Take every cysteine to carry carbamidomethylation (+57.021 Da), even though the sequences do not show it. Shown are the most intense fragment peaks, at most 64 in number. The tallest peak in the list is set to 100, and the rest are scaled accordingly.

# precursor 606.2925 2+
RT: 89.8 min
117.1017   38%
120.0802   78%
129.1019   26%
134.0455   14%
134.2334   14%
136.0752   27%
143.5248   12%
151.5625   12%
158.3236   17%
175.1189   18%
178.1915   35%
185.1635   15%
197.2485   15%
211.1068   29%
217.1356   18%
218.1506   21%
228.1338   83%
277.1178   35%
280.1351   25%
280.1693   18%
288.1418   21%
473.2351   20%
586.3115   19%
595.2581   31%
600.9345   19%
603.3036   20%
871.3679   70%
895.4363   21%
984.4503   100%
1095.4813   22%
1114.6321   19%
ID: VQIFEMMDAK
Estimated confidence: strong
Formula: C53H86N12O16S2; Error: -1.8 ppm; Share of listed intensity explained: 54%; Bonds covered: 4 of 9; Protein match: Serine/threonine-protein kinase Nek6 (NEK6, Q9HC98); Observed mass: 1210.570 Da; Residues the ladder does not order: V1-Q2, F4-E5, M6-D8, A9-K10
Peak annotations:
- 120.0802: imm(F)
- 129.1019: y1-H2O
- 211.1068: b2-NH3
- 218.1506: y2
- 228.1338: b2
- 277.1178: FE internal
- 595.2581: y5
- 871.3679: y7
- 984.4503: y8
- 1095.4813: y9-NH3

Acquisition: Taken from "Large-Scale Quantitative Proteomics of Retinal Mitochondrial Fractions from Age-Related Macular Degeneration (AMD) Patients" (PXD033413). Sample: Homo sapiens. Conditions of this sample: material: retinal pigment epithelium, organelle-enriched fraction; clinical group: no AMD (Minnesota Grading System stage 1). Proteins were subjected to digestion with trypsin. MS instrument: Orbitrap Fusion Lumos.